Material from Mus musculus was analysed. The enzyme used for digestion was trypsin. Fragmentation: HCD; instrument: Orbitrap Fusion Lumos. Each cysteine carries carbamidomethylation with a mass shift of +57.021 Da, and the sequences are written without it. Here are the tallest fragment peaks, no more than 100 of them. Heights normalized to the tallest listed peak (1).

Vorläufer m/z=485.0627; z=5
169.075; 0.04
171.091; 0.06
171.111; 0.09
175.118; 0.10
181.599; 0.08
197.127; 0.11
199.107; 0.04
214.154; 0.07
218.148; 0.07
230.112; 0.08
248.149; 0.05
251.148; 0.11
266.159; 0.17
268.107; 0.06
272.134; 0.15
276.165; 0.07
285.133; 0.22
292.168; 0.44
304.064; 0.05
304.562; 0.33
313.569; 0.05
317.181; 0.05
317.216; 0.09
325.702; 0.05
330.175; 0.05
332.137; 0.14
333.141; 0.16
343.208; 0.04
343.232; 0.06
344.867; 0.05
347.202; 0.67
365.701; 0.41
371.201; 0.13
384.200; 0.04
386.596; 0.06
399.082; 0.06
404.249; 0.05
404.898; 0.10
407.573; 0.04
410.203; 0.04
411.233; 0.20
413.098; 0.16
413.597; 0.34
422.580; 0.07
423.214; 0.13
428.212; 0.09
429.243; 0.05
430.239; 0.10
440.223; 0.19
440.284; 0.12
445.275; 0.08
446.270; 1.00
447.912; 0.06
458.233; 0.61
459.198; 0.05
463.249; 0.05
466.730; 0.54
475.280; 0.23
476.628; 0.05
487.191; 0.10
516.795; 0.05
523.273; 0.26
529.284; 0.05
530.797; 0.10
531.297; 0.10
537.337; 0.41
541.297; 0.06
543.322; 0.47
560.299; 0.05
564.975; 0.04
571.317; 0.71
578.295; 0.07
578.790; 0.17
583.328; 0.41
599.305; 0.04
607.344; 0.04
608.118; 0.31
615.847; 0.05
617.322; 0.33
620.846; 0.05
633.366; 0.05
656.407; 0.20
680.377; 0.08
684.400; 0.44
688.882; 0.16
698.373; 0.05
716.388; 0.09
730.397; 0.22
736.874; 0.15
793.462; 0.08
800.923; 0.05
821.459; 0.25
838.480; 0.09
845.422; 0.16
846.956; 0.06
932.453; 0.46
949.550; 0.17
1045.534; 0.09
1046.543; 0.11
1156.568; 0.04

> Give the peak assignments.
ion	m/z
y1	175.118
y2	276.165
y3	347.202
y4	446.270
y5	583.328
y5^2	292.168
y6	730.397
y6^2	365.701
y7	845.422
y7^2	423.214
y8	932.453
y8^2	466.730
y9	1045.534
y9^2	523.273
y13^2	736.874
y14^2	800.923
b2	272.134
b3	371.201
b4	458.233
b5	571.317
b6	684.400
b7	821.459
b7^2	411.233
b8	949.550
b8^2	475.280
b12^2	688.882
y3-NH3	330.175
y4-NH3	429.243
y10-NH3	1156.568
y10-H2O^2	578.295
y10-NH3^2	578.790
b4-H2O	440.223
b11-H2O^2	615.847
a3	343.208
a4	430.239
a5	543.322
a6	656.407
a7	793.462
internal VA	171.111
internal PT	199.107
internal TQ	230.112
internal LH	251.148
internal HK	266.159
internal FH	285.133
internal FHV	384.200
internal PTTQ	428.212
internal SDFH	487.191
internal PTTQI	541.297
y9 iso1	1046.543

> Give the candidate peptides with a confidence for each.
RDVSLLHKPTTQISDFHVATR
Confidence: 99%

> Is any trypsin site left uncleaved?
1 missed: after R1.

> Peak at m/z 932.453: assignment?
mz=932.453; ion=y8; description=the last 8 residues (SDFHVATR), charge 1+

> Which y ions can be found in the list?
y1, y2, y3, y4, y5, y6, y7, y8, y9, y13 and y14.

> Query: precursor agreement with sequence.
Compared with the calculated m/z (485.0658), the error amounts to -6.3 ppm.